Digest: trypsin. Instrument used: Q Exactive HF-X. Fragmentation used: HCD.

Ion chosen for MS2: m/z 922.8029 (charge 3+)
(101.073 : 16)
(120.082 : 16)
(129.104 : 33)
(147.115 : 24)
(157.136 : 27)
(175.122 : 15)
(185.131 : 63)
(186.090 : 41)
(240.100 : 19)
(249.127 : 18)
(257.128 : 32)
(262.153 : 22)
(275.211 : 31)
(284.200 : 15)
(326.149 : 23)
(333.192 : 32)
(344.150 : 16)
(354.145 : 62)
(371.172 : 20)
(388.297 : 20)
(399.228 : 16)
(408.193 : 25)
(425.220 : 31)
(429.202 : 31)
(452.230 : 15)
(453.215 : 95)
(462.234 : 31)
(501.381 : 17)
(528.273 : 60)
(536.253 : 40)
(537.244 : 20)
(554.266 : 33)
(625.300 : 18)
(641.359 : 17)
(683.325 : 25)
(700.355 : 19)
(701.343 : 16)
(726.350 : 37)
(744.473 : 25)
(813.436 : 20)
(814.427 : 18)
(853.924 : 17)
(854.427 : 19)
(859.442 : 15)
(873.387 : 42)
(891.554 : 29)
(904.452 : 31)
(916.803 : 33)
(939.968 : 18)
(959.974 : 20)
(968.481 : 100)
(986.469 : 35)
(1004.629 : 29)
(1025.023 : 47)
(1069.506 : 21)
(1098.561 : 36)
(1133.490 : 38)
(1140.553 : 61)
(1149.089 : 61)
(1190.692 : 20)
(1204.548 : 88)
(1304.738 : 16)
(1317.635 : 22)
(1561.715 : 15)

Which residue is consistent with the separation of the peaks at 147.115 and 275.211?
Here the gap is 128.096, a match for lysine (K) with its residue mass of 128.095.

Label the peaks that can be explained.
147.115 y1+ +K
275.211 y2+ +K
388.297 y3+ +L
501.381 y4+ +L
744.473 y6+ +NE
1004.629 y8+ +LF
1190.692 y10+ +GE
1304.738 y11+ +N
853.924 y15++
904.452 y16++ +T
939.968 y17++ +A
968.481 y18++ +G
1025.023 y19++ +I
1098.561 y20++ +F
1149.089 y21++ +T
186.090 b2+ +QG
257.128 b3+ +A
371.172 b4+ +N
129.104 y1-H2O+
959.974 y18-NH3++
240.100 b3-NH3+
354.145 b4-NH3+
452.230 b5-H2O+
453.215 b5-NH3+
554.266 b6-NH3+
700.355 b7-H2O+
813.436 b8-H2O+
814.427 b8-NH3+
101.073 a1+
916.803 precursor-H2O+++
249.127 int. TF
120.082 imm F
854.427 y15++ isotope

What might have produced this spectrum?
QGANVTFIGATGDDDNGELFNELLKK
Estimated confidence: 99%
Looks chimeric with: ALVDEIAM[Oxidation]LM[Oxidation]TYEASR, 2+, precursor 922.95. Ions: y1+ 175.122, b2+ 185.131, y2+ 262.153, b3+ 284.200, y3+ 333.192, b4+ 399.228, y4+ 462.234, b5+ 528.273, y5+ 625.300, b6+ 641.359, y6+ 726.350, y7+ 873.387, y8+ 986.469, y10+ 1204.548, y11+ 1317.635, y13+ 1561.715